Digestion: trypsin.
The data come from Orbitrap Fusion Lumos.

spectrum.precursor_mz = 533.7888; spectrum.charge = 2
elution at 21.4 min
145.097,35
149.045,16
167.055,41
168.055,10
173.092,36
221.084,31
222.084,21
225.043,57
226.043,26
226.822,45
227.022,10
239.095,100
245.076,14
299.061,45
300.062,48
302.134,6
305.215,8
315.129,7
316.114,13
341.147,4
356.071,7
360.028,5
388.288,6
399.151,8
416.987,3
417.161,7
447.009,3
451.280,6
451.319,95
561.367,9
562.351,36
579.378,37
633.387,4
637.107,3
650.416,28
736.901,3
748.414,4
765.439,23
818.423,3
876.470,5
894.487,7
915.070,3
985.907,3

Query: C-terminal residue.
Lysine (K).

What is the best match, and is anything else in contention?
TAEDAQK[+304.2071], 99%

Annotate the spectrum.
451.319 → y1
579.378 → y2
650.416 → y3
765.439 → y4
894.487 → y5
173.092 → b2
302.134 → b3
417.161 → b4
561.367 → y2-H2O
562.351 → y2-NH3
633.387 → y3-NH3
748.414 → y4-NH3
876.470 → y5-H2O
399.151 → b4-H2O
145.097 → a2
315.129 → internal DAQ
316.114 → internal AED
305.215 → whole tag

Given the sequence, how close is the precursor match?
Using the theoretical m/z of 533.7886, one obtains an error of +0.3 ppm.